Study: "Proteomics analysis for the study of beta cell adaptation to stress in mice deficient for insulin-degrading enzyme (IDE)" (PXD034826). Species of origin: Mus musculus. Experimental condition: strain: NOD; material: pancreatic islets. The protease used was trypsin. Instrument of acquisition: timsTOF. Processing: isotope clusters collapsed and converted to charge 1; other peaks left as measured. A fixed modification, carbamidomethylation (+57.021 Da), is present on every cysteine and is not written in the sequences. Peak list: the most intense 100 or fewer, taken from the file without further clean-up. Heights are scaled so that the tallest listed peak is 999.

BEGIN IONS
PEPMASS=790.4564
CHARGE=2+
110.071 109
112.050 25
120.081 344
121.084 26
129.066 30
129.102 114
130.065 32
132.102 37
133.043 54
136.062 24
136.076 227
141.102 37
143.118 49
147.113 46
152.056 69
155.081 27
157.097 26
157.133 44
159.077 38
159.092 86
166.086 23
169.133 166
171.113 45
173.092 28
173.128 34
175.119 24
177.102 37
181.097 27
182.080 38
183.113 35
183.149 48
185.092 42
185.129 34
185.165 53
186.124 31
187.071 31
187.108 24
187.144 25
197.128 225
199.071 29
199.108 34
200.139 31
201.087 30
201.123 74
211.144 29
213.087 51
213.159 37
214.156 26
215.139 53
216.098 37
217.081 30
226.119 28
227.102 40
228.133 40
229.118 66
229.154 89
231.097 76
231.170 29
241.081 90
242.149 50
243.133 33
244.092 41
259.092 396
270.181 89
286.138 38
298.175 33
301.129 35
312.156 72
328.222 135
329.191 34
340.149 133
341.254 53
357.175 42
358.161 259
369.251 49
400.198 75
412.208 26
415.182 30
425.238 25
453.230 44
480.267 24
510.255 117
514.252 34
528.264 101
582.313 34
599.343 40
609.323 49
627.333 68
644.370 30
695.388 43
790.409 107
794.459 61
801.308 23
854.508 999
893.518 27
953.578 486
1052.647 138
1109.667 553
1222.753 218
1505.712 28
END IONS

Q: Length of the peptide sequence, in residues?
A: Length: 15 residues.

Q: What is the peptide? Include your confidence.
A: EEVLGVVPITTLGPR - 0.99

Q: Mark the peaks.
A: 854.508 (y8), 1109.667 (y11), 953.578 (y9), 259.092 (b2), 358.161 (b3), 197.128 (VP internal), 1222.753 (y12), 169.133 (VP-CO internal), 1052.647 (y10), 340.149 (b3-H2O), 510.255 (b5-H2O), 129.102 (GV-CO internal), 528.264 (b5), 241.081 (b2-H2O), 270.181 (VLG internal), 231.097 (a2), 201.123 (EV-CO internal), 627.333 (b6), 229.118 (EV internal), 215.139 (IT internal), 185.165 (VL-CO internal), 143.118 (LG-CO internal), 369.251 (VLGV internal), 609.323 (b6-H2O), 183.149 (PI-CO internal), 171.113 (LG internal), 453.230 (b4-H2O), 599.343 (a6), 213.159 (VL internal), 329.191 (y3), 644.370 (y6), 211.144 (PI internal), 155.081 (GP internal), 157.097 (GV internal), 187.144 (IT-CO internal), 175.119 (y1)

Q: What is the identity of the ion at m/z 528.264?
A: Assignment for m/z 528.264: b5, i.e. the first 5 residues (EEVLG), charge 1+.

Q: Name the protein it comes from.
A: Major vault protein (Mvp, Q9EQK5), residues 265 to 279.

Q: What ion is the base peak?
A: Ion: y8. m/z: 854.508. Corresponds to the last 8 residues (PITTLGPR), charge 1+.

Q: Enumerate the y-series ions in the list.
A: y1, y3, y6, y8, y9, y10, y11 and y12.